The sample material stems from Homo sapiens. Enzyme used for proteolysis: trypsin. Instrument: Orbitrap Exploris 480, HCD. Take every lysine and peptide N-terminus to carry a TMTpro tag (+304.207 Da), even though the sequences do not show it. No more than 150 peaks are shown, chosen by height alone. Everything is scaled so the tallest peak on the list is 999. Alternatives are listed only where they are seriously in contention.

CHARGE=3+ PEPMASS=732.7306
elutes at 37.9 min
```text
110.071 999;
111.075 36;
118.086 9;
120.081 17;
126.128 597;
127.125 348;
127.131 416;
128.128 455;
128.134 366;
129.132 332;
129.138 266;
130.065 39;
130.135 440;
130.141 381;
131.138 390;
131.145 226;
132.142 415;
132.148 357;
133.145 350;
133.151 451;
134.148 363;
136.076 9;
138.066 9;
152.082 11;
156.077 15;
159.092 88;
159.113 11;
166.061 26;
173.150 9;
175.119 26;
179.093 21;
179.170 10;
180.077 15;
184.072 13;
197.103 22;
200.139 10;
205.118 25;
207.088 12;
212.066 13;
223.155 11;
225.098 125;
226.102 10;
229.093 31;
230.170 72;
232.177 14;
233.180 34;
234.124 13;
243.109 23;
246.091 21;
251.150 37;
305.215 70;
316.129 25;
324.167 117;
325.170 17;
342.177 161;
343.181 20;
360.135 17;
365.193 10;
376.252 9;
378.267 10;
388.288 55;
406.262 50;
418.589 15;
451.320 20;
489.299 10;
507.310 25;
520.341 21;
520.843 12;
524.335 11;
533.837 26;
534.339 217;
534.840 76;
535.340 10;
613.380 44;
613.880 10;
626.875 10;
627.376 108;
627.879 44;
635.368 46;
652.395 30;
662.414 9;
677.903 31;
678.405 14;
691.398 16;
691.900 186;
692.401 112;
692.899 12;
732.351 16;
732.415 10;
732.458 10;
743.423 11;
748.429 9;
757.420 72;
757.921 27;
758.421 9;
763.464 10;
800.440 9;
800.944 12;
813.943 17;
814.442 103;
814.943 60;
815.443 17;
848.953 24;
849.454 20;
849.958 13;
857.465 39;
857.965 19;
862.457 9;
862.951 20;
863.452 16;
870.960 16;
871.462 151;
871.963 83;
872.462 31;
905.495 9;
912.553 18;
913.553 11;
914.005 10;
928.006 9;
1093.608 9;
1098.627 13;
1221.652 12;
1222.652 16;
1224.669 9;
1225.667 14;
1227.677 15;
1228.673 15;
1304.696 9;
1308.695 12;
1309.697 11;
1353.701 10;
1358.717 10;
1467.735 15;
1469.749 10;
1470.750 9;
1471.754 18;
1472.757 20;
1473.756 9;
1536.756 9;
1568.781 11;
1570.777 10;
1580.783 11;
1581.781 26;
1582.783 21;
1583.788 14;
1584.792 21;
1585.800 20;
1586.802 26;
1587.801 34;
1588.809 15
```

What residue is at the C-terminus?
V = valine.

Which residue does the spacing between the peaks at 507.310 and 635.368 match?
With a residue mass of 128.059, glutamine (Q) matches the gap of 128.058.

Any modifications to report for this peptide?
None to report.

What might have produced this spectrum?
TTQKWEMNNIHSV
Estimated probability: 99%

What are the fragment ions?
- imm. H, 110.07
- reporter, 126.13
- reporter, 128.13
- reporter, 133.15
- reporter, 130.14
- reporter, 127.13
- reporter, 132.14
- reporter, 131.14
- reporter, 130.14
- reporter, 128.13
- reporter, 134.15
- reporter, 132.15
- reporter, 133.15
- reporter, 127.13
- reporter, 129.13
- reporter, 129.14
- reporter, 131.15
- b4 2+, 534.34
- b6 2+, 691.90
- y3, 342.18
- b9 2+, 871.46
- int. HS, 225.10
- y3-H2O, 324.17
- b6 2+ 13C, 692.40
- b5 2+, 627.38
- b8 2+, 814.44
- imm. W, 159.09
- b9 2+ 13C, 871.96
- b4 2+ 13C, 534.84
- b7 2+, 757.42
- intact tag, 305.22
- b8 2+ 13C, 814.94
- b1, 406.26
- b3, 635.37
- b5 2+ 13C, 627.88
- int. IH, 251.15
- imm. H 13C, 111.08
- b9 2+ 13C2, 872.46
- int. NN, 229.09
- b7 2+ 13C, 757.92
- y2, 205.12
- b2, 507.31
- int. WE, 316.13
- int. HS-CO, 197.10
- int. MN, 246.09
- y3 13C, 343.18
- b9-NH3 2+, 862.95
- b8 2+ 13C2, 815.44
- y3-H2O 13C, 325.17
- int. MNN, 360.14
- b9-NH3 2+ 13C, 863.45
- b6 2+ 13C2, 692.90
- int. HS-H2O, 207.09
- int. IH-CO, 223.16
- b2-H2O, 489.30
- int. NIH, 365.19
- a1, 378.27
- b4 2+ 13C2, 535.34
- int. HS 13C, 226.10
- int. KWE, 748.43
- y1, 118.09
- int. TQK, 662.41
- b10 2+, 928.01
- b9-H2O 2+, 862.46
- b7 2+ 13C2, 758.42

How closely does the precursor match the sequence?
The mass error is +2.1 ppm, as the calculated m/z is 732.7291.

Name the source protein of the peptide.
N-acetylgalactosaminyltransferase 7 (GALNT7, Q86SF2), residues 645 to 657.

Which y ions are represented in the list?
y1, y2 and y3.